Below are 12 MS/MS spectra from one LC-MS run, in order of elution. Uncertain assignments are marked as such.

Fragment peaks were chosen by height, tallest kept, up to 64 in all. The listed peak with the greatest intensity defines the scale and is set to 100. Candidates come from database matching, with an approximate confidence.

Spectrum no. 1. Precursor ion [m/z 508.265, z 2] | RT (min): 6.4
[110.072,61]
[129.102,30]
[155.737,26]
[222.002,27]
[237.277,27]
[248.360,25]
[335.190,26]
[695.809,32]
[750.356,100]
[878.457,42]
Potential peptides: {"HKANTETSK": "75%", "another sequence or form": "25%"}
Neutral mass: 1014.515 Da
What each peak is: {"110.072": "immonium H", "129.102": "y1-H2O", "335.190": "y3", "750.356": "y7", "878.457": "y8"}

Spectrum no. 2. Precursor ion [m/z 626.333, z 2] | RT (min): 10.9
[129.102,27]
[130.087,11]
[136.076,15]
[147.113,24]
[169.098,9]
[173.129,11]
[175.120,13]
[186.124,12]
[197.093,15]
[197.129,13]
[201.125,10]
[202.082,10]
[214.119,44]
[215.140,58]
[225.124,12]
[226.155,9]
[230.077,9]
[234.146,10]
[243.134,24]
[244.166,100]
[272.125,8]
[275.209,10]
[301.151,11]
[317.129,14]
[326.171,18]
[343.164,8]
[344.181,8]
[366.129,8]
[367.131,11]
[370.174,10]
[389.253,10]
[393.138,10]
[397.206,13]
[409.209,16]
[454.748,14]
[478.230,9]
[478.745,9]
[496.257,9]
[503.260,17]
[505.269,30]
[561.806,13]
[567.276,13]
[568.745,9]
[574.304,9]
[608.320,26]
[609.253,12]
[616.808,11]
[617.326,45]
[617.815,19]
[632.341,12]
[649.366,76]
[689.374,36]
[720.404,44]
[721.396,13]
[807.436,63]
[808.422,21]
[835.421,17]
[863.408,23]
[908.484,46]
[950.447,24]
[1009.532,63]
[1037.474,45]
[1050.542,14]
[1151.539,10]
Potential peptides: unidentified
Neutral mass: 1250.651 Da

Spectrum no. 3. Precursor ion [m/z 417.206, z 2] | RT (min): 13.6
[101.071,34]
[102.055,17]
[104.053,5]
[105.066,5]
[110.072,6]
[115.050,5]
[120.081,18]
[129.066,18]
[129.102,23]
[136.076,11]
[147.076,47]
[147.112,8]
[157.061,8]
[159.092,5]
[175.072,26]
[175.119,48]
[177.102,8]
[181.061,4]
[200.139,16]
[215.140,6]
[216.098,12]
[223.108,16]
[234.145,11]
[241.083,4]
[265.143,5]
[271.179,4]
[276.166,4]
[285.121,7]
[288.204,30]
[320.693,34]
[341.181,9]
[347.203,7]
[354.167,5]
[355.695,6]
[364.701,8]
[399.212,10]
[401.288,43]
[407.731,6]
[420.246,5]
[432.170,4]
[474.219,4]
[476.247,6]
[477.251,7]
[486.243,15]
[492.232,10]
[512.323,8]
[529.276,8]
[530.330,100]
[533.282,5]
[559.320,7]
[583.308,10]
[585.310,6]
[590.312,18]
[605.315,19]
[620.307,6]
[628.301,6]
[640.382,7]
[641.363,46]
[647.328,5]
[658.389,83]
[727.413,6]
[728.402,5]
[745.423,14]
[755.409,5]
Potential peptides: {"SYYSVSK": "75%", "another sequence or form": "25%"}
Neutral mass: 832.397 Da
What each peak is: {"129.102": "y1-H2O", "136.076": "immonium Y", "147.112": "y1", "223.108": "a2", "234.145": "y2", "420.246": "y4", "583.308": "y5"}
Looks chimeric with: SSQEILR (2+), giving b2 175.072, y1 175.119, y2 288.204, y3 401.288, b4 432.170, y4 530.330, y5 658.389, y6 745.423

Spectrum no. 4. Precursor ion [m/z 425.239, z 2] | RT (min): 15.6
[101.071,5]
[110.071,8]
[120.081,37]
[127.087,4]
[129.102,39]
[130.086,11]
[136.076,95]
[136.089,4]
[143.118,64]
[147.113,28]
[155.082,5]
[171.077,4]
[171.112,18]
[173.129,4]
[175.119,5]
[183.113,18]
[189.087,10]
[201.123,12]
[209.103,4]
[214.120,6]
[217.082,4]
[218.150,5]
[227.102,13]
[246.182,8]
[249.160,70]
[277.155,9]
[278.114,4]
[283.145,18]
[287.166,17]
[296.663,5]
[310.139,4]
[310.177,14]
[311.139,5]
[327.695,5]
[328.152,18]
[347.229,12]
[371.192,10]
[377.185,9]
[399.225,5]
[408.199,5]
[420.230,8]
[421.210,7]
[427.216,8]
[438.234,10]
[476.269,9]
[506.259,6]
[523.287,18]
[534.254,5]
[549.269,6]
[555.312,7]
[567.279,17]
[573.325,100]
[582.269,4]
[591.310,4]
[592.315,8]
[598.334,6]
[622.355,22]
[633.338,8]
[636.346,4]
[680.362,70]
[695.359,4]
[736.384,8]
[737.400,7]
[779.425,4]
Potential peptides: {"LYPETVK": "95%"}
Calculated mass: 848.4644 Da
Share of listed intensity explained: 46%
Bonds covered: 6 of 6
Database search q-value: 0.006
Neutral mass: 848.463 Da
What each peak is: {"129.102": "y1-H2O", "130.086": "y1-NH3", "136.076": "immonium Y", "147.113": "y1", "246.182": "y2", "249.160": "a2", "277.155": "b2", "287.166": "y5^2+", "310.139": "int. PET-H2O", "328.152": "int. PET", "347.229": "y3", "427.216": "int. PETV", "476.269": "y4", "555.312": "y5-H2O", "573.325": "y5", "736.384": "y6"}

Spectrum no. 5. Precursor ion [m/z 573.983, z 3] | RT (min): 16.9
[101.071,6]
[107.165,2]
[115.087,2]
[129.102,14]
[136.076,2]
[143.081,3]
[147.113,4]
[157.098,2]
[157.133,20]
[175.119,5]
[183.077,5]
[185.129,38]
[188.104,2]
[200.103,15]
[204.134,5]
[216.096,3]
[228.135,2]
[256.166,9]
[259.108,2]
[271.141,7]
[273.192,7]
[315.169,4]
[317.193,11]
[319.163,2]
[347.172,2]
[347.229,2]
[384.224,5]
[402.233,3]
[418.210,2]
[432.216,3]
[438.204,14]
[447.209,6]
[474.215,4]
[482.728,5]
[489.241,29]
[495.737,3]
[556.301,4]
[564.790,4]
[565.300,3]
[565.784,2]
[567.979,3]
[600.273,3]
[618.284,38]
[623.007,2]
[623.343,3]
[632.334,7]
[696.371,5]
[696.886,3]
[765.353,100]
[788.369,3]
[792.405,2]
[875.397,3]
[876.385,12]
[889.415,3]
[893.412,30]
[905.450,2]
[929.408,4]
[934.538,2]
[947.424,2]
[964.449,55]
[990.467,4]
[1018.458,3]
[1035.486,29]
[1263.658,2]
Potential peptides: unassigned
Neutral mass: 1718.927 Da
Seems to contain ions of: IAAQFEGDAAR (2+), giving y1 175.119, b2 185.129, b3 256.166, y3 317.193, b4 384.224, y5 489.241, y6 618.284, y7 765.353, y8 893.412, y9 964.449, y10 1035.486

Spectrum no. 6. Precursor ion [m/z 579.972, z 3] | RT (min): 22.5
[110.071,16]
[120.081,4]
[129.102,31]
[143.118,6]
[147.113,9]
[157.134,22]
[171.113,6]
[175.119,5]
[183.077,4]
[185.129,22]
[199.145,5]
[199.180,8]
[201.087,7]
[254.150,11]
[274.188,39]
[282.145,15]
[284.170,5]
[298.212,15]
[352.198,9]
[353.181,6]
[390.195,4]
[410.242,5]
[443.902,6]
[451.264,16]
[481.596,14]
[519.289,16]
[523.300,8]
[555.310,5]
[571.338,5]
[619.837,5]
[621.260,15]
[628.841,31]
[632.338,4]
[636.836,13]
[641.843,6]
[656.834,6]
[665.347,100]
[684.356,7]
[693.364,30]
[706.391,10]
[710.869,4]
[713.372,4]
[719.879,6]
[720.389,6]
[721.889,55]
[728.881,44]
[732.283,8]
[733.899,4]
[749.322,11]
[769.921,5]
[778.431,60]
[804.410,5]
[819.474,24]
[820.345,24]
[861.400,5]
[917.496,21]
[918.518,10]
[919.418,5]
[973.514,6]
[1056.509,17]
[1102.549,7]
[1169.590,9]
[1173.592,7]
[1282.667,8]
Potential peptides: unknown
Neutral mass: 1736.894 Da

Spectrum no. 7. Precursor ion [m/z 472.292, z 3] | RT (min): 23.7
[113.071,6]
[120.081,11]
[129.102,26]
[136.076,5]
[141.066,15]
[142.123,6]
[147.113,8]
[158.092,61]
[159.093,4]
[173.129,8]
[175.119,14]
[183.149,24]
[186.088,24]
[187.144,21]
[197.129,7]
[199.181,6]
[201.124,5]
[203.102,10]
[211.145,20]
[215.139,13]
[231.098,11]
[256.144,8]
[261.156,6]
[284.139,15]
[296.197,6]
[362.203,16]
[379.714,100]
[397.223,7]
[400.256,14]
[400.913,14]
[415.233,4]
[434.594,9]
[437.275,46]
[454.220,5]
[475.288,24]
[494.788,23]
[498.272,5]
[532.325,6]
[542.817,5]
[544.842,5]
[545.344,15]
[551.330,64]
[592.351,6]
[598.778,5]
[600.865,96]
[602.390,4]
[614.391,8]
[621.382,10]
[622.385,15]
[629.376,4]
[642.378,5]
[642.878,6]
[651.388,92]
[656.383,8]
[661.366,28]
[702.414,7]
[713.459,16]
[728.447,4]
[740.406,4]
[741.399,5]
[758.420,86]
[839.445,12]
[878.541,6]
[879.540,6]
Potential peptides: {"LTVLDKGRPFIR": "98%"}
Calculated mass: 1413.8456 Da
Share of listed intensity explained: 46%
Bonds covered: 7 of 11
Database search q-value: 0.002
Neutral mass: 1413.854 Da
What each peak is: {"120.081": "immonium F", "158.092": "y1-NH3", "173.129": "int. TV-CO", "175.119": "y1", "187.144": "a2", "197.129": "b2-H2O", "201.124": "int. TV", "215.139": "b2", "296.197": "b3-H2O", "400.913": "y10^3+", "434.594": "y11^3+", "437.275": "y7^2+", "494.788": "y8^2+", "532.325": "y4", "542.817": "y9-NH3^2+", "551.330": "y9^2+", "592.351": "y10-NH3^2+", "600.865": "y10^2+", "642.378": "y11-H2O^2+", "642.878": "y11-NH3^2+", "651.388": "y11^2+"}
Looks chimeric with: NAPWLTNK (2+), giving y1 147.113, b2 186.088, y2 261.156, y3 362.203, y4 475.288, y5 661.366, y6 758.420

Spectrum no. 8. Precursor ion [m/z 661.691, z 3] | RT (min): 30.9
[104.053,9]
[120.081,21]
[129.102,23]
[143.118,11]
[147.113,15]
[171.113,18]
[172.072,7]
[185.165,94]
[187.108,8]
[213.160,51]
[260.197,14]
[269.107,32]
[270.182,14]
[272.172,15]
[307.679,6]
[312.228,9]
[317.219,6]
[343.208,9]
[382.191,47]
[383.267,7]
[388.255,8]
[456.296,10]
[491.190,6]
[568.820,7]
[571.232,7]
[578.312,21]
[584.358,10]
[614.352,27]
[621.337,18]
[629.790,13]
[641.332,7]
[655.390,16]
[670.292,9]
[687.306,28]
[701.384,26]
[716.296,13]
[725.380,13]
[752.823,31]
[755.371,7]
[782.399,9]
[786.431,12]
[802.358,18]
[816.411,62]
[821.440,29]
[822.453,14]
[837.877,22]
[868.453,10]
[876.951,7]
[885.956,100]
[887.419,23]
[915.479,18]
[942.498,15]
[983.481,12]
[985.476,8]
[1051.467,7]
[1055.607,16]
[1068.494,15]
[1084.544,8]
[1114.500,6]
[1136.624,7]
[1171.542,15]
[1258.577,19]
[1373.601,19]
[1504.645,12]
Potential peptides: unassigned
Neutral mass: 1982.051 Da
Seems to contain ions of: MHIPVFGNGDVDSPEAAVK (3+), giving y1 147.113, b2 269.107, y3 317.219, b3 382.191, y4 388.255, b5 578.312, y6 614.352, y7 701.384, b6 725.380, b7 782.399, y8 816.411, y9 915.479, b10 1068.494

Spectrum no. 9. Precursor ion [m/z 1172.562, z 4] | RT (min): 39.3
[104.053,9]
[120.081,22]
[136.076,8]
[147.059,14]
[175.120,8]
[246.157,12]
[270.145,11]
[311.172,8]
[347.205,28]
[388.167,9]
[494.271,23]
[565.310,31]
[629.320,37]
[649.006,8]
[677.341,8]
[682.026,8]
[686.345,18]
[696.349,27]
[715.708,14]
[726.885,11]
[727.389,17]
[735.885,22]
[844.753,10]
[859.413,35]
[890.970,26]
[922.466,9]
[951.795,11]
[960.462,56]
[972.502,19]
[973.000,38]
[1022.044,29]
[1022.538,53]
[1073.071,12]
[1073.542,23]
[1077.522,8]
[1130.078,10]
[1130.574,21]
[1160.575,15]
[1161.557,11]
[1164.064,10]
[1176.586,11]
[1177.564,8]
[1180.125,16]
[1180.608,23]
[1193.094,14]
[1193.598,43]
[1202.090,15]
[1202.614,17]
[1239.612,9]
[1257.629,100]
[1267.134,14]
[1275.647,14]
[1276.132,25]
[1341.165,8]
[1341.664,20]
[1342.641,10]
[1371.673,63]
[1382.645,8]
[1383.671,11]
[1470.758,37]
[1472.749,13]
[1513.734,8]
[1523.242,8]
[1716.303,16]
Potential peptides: unidentified
Neutral mass: 4686.219 Da

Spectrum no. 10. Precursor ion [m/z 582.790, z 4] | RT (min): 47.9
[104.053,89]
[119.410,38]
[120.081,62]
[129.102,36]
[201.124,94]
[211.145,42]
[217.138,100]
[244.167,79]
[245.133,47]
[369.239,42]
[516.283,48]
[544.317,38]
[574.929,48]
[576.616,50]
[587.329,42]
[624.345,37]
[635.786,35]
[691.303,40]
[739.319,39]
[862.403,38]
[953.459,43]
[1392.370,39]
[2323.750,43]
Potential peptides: no reliable match
Neutral mass: 2327.131 Da

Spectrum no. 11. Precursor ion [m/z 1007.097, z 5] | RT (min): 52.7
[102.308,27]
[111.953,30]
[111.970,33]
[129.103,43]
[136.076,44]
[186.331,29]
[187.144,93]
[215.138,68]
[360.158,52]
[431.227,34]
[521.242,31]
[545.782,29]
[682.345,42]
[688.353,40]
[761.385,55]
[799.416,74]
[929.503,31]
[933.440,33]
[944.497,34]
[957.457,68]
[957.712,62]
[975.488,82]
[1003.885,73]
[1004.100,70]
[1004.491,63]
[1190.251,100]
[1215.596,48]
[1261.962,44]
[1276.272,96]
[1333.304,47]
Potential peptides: not identified
Neutral mass: 5030.449 Da

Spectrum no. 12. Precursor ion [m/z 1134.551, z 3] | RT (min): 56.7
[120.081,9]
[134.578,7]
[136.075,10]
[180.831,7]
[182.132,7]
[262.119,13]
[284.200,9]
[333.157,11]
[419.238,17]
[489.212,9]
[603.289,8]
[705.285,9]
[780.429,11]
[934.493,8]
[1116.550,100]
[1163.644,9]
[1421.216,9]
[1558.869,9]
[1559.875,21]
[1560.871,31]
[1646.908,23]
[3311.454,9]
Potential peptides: unknown
Neutral mass: 3400.631 Da

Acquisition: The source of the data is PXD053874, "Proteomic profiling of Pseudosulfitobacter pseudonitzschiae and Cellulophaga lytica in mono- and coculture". Species listed for the study: Cellulophaga lytica and Pseudosulfitobacter pseudonitzschiae. Sample conditions: material: cells from agar colonies; medium: RMAR agar (1.2% agar). Digestion of the proteins employed trypsin. Measured on Orbitrap Exploris 480 (HCD).